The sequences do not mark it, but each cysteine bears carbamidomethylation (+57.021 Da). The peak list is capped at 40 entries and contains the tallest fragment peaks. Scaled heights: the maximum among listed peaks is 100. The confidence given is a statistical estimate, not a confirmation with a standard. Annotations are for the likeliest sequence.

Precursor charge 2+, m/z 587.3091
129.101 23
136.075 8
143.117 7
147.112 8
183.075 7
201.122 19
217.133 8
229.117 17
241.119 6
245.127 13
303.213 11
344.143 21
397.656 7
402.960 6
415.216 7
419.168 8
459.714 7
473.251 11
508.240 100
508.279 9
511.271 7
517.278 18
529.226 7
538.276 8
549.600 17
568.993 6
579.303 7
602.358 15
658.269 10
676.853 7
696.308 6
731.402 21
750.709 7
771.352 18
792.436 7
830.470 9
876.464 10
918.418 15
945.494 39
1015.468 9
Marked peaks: 147.112 = y1 | 303.213 = y2 | 602.358 = y5 | 731.402 = y6 | 830.470 = y7 | 945.494 = y8 | 473.251 = y8²⁺ | 229.117 = b2 | 344.143 = b3 | 129.101 = y1-H2O | 201.122 = a2
Best hit: VEDVEALDRK
Estimated probability: 99%
Molecular formula: C49H84N14O19
Mass error: -0.1 ppm
Share of listed intensity explained: 36%
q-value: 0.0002
Source protein: Glycogen phosphorylase, brain form (PYGB, P11216)

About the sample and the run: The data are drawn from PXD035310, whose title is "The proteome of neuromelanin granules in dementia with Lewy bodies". Taxon: Homo sapiens. Digested with trypsin. The instrument in this experiment was Orbitrap Fusion Lumos; ions were fragmented by HCD.